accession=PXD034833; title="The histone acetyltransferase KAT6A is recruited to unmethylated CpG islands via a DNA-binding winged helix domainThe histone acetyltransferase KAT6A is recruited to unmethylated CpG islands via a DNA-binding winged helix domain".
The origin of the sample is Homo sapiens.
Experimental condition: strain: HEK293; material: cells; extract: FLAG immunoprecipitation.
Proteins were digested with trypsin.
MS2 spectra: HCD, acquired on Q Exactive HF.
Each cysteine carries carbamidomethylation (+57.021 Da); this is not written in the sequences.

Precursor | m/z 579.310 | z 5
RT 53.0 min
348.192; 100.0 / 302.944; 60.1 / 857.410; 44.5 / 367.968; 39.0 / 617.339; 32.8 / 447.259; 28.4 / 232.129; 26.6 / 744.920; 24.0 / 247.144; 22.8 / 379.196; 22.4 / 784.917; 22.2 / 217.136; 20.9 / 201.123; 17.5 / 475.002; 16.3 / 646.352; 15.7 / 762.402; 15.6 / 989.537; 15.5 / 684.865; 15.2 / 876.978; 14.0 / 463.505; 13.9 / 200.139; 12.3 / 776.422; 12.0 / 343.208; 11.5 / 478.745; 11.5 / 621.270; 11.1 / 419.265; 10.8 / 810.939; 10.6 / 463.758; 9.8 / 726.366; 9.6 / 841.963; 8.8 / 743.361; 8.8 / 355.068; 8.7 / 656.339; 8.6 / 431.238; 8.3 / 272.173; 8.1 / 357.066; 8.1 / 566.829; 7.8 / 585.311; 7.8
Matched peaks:
  343.21 b3
  431.24 y8²⁺
  478.75 b9²⁺
  617.34 y18³⁺
  646.35 y19³⁺
  656.34 b6
  684.87 y13²⁺
  743.36 b7
  762.40 y7
  776.42 y15-NH3²⁺
  784.92 y15²⁺
  857.41 b8
  876.98 y17²⁺
  989.54 y10
Possible identities:
  SVRPTDSNVSPAISIHEIGAVGATKTER - 90%
Modifications: none; Monoisotopic mass: 2891.5101 Da; Explained intensity: 32%; Backbone bonds with an ion: 12 of 27; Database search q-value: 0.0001; Organism: Homo sapiens; Measured neutral mass: 2891.514 Da; Residues whose order the peaks leave open: S1-R3, P4-D6, A12-I13, S14-I15, H16-I18, G19-A20, G22-R28